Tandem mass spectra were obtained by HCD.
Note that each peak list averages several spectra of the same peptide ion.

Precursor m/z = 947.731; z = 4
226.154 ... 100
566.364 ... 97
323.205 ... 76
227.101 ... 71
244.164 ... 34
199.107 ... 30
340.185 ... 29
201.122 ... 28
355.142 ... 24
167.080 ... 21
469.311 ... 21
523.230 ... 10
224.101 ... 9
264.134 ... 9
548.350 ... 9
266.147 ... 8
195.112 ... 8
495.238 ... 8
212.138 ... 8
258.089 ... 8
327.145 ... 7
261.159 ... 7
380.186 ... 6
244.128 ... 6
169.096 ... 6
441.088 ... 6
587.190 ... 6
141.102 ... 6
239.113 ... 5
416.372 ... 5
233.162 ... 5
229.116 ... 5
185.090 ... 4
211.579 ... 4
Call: VEPKSC(+57.02)DKTHTC(+57.02)PPC(+57.02)PAPELLGGPSVFLFPPKPK
Confidence in the match: weak, 60%
Assigned peaks: 226.154 y2-H2O+, 566.364 y5+, 323.205 PPK internal, 244.164 y2+, 340.185 PEL internal, 201.122 a2+, 355.142 C(+57.02)PP internal, 469.311 y4+, 523.230 PPC(+57.02)PA internal, 266.147 PAP internal, 229.116 b2+